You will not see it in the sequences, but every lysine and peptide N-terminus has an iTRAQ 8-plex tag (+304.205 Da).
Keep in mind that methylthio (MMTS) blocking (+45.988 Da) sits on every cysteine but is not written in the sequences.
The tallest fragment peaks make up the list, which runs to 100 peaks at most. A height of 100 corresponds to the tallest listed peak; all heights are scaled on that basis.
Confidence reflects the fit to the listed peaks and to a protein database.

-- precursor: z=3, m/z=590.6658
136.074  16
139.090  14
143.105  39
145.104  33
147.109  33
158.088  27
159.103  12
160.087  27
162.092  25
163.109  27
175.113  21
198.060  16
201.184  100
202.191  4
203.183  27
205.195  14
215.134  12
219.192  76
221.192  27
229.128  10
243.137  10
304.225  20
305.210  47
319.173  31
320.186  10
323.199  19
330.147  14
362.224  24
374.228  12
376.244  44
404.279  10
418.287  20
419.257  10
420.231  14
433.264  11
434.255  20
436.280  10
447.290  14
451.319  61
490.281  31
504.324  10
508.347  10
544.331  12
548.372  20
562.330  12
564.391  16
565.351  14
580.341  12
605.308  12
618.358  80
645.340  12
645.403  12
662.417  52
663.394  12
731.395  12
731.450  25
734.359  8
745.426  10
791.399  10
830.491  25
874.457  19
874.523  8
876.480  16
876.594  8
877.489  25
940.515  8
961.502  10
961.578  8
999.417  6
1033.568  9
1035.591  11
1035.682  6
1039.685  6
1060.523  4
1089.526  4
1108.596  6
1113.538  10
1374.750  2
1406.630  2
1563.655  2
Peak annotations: 323.199: y3-NH3++ | 451.319: y1 | 565.351: y2 | 618.358: b3 | 662.417: y3 | 830.491: b5 | 1108.596: b7
Candidate: GQQLVMM(ox)PNK (55%) / GQQLVM(ox)MPNK (35%)
Neutral mass: 1768.976 Da

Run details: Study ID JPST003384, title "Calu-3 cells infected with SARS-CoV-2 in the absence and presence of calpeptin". The sample comes from Homo sapiens. Sample conditions: strain: Calu-3; material: cells. Proteins were subjected to digestion with trypsin. Spectrometer: TripleTOF 5600.